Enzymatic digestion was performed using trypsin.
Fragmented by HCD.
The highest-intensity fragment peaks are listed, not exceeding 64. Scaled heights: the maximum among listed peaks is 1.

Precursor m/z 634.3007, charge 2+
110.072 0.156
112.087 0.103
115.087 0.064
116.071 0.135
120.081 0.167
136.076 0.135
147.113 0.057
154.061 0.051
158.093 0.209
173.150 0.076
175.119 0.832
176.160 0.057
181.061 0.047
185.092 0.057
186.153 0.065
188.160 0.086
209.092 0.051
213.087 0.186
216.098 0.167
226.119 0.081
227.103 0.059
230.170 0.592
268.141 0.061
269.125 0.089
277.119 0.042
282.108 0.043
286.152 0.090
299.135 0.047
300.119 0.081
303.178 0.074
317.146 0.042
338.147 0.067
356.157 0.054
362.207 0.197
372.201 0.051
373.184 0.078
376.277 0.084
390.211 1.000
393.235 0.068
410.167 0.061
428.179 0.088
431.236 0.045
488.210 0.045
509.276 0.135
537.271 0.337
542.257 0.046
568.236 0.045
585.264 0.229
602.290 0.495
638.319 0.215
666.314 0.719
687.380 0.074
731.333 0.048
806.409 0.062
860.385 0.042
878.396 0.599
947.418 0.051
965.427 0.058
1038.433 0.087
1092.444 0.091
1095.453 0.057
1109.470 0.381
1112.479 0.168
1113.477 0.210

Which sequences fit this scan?
(tmt)-C(cam)FEPDSQR (99%)

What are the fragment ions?
R-NH3 immonium: 112.087
F immonium: 120.081
y1-NH3: 158.093
y1: 175.119
internal PD-CO: 185.092
internal EP-H2O: 209.092
internal PD: 213.087
internal SQ: 216.098
internal EP: 227.103
cleaved tag: 230.170
internal FE: 277.119
internal PDS-H2O: 282.108
y2-NH3: 286.152
internal PDS: 300.119
y2: 303.178
a1: 362.207
y3-H2O: 372.201
y3-NH3: 373.184
y3: 390.211
internal PDSQ: 428.179
y4-NH3: 488.210
a2: 509.276
b2: 537.271
y5-NH3: 585.264
y5: 602.290
a3: 638.319
b3: 666.314
y6: 731.333
b5-H2O: 860.385
b5: 878.396
b6-H2O: 947.418
b6: 965.427

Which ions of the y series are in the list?
y1, y2, y3, y5 and y6.

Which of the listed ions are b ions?
b2, b3, b5 and b6.

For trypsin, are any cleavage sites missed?
It has none.